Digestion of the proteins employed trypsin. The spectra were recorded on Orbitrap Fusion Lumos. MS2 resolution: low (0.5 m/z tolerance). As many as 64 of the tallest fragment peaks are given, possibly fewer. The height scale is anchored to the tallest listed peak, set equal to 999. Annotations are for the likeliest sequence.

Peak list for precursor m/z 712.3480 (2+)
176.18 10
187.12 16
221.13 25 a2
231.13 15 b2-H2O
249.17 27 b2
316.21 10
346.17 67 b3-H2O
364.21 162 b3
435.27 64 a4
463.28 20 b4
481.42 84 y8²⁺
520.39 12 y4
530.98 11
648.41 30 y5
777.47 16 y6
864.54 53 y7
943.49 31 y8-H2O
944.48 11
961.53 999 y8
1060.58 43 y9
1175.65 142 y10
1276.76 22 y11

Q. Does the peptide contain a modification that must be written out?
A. No, none.

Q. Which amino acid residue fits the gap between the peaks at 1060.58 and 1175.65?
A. The observed gap, 115.07, agrees with the residue mass of aspartate (D), 115.03.

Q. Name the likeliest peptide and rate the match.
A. FTDVPSEQLMTR
Reliability: very high, 99%
Lower-ranked matches: none close

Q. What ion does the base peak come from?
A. The peak at m/z 961.53 belongs to y8, i.e. the last 8 residues (PSEQLMTR), charge 1+.

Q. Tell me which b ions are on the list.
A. b2, b3 and b4.